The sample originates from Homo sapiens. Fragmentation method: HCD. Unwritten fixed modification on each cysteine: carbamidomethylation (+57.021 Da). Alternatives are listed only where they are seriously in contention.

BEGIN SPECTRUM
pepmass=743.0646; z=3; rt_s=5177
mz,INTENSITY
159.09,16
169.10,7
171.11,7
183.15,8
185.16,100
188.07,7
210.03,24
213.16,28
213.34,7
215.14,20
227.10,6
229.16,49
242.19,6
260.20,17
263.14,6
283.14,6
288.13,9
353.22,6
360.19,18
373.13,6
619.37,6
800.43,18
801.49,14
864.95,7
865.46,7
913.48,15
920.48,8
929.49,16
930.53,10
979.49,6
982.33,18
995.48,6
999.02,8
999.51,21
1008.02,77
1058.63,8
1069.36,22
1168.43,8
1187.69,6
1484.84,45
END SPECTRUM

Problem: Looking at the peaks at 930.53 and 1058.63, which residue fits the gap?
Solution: Delta = 128.10; match: lysine (K) (residue mass 128.09).

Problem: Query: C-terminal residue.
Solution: Lysine (K)

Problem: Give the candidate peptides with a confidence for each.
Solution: VIGTQEDPLSEKEWLEILK 0.99

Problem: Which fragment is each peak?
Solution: 159.09 = imm. W, 171.11 = int IG, 185.16 = a2, 213.16 = b2, 242.19 = a3, 260.20 = y2, 353.22 = b4-H2O, 373.13 = int QED, 800.43 = y13 2+, 801.49 = y6, 864.95 = y14 2+, 920.48 = y15-NH3 2+, 930.53 = y7, 979.49 = y16 2+, 999.02 = y17-H2O 2+, 999.51 = y17-NH3 2+, 1008.02 = y17 2+, 1058.63 = y8, 1187.69 = y9, 1484.84 = y12